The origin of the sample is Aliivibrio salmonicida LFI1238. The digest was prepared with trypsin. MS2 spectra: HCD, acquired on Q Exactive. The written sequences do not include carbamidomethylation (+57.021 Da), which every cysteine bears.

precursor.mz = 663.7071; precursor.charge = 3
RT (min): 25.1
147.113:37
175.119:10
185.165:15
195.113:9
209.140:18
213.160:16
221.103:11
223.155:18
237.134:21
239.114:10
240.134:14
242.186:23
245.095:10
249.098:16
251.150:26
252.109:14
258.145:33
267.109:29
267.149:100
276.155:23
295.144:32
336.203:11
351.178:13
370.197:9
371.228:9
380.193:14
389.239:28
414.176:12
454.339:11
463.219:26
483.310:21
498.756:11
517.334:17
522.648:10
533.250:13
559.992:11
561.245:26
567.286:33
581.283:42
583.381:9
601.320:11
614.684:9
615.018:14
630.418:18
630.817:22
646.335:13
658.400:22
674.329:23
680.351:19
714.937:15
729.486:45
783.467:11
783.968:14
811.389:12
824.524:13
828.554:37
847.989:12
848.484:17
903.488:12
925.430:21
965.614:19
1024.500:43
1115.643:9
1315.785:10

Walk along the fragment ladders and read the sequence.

From precursor m/z 663.7071 and charge 3+, the neutral mass comes to 1988.099 Da.

y ions in order from the C-terminus, measured from water plus a proton (19.018):
y1 147.113: +128.095 = K
y2 276.155: +129.042 = E
y3 389.239: +113.084 = L/I
y4 517.334: +128.095 = K
y5 630.418: +113.084 = L/I
y6 729.486: +99.068 = V
y7 828.554: +99.068 = V
y8 965.614: +137.060 = H
y? 1315.785: +350.171 = an unresolved gap
Final y -> MH+: 673.32 = an unresolved gap

Starting from a proton (1.007), the b series reads from the N-terminus:
b2 295.144: +294.137 = perhaps F + F
b4 561.245: +266.101 = tentatively E + H, order unknown
b5 674.329: +113.084 = L/I
b6 811.389: +137.060 = H
b7 925.430: +114.041 = N
b8 1024.500: +99.070 = V

What the steps support is {294.137}{266.101}LHNVHVVLKLEK; they leave the rest open. Read L as L or I.

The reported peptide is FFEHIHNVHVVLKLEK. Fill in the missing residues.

Gap 294.137 -> FF (294.137)
Gap 266.101 -> EH (266.102)
The whole peptide comes to 1988.100 Da, against 1988.099 measured.

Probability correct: 0.99
Annotated peaks: 147.113 y(1) | 276.155 y(2) | 389.239 y(3) | 517.334 y(4) | 630.418 y(5) | 729.486 y(6) | 828.554 y(7) | 965.614 y(8) | 483.310 y(8)++ | 1315.785 y(11) | 658.400 y(11)++ | 714.937 y(12)++ | 783.467 y(13)++ | 522.648 y(13)+++ | 847.989 y(14)++ | 614.684 y(15)+++ | 295.144 b(2) | 561.245 b(4) | 674.329 b(5) | 811.389 b(6) | 925.430 b(7) | 463.219 b(7)++ | 1024.500 b(8) | 581.283 b(9)++ | 630.817 b(10)++ | 680.351 b(11)++ | 258.145 y(2)-H2O | 371.228 y(3)-H2O | 848.484 b(14)-H2O++ | 267.149 a(2) | 533.250 a(4) | 646.335 a(5) | 185.165 int. VL-CO | 209.140 int. VH-CO | 213.160 int. VL | 223.155 int. HI-CO | 237.134 int. VH | 239.114 int. EH-CO | 242.186 int. LK | 249.098 int. EH-H2O | 251.150 int. HI | 252.109 int. HN | 267.109 int. EH | 336.203 int. VHV | 351.178 int. HNV | 380.193 int. EHI | 414.176 int. FEH | 454.339 int. VLKL | 615.018 y(15)+++ isotope | 783.968 y(13)++ isotope